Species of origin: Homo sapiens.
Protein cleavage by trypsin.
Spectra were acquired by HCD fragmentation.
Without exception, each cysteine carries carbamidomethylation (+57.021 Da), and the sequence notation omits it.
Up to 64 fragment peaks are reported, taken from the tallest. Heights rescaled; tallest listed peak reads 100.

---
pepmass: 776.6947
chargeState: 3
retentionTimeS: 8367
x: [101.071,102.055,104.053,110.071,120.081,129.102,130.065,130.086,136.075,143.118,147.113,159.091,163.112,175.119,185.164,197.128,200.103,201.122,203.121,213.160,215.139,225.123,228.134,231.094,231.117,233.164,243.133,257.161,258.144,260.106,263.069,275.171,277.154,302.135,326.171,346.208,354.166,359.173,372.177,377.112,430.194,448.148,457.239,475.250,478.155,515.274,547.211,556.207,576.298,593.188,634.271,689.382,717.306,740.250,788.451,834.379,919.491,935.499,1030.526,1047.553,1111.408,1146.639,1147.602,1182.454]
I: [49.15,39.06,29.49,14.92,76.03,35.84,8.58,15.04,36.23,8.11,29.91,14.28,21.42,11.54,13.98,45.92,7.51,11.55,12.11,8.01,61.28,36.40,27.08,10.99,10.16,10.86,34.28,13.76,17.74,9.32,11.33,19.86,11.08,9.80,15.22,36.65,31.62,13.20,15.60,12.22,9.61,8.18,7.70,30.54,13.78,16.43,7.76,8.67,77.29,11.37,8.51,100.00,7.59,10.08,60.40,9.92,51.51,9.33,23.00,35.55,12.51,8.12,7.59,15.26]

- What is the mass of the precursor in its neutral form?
  With 1.00728 as the proton mass, (m/z − 1.00728) × 3 = 2327.062 Da.

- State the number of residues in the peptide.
  The peptide is 20 residues long.

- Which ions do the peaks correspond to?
  101.071,imm Q
102.055,a1
104.053,imm M
120.081,imm F
129.102,y1-H2O
130.086,y1-NH3
147.113,y1
185.164,internal-VI-CO
200.103,internal-AQ
203.121,internal-MV-CO
213.160,internal-VI
215.139,a2
225.123,b2-H2O
228.134,internal-VQ
231.117,internal-MV
243.133,b2
257.161,y2-H2O
258.144,y2-NH3
260.106,internal-QM
263.069,internal-M(ox)D
275.171,y2
302.135,internal-TEA
346.208,y3
354.166,b3-H2O
359.173,internal-VQM
372.177,b3
377.112,internal-NM(ox)D
430.194,internal-TEAQ
448.148,internal-NM(ox)DA
457.239,y4-H2O
475.250,y4
515.274,y9-H2O^2
576.298,y5
634.271,b5
689.382,y6
717.306,b6-H2O
788.451,y7
919.491,y8
1030.526,y9-NH3
1047.553,y9
1182.454,b10

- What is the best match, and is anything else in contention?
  {"ELEFDTNM(ox)DAVQMVITEAQK": 0.99}

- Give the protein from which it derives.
  Laminin subunit gamma-2 (LAMC2, Q13753), residues 1064 to 1083.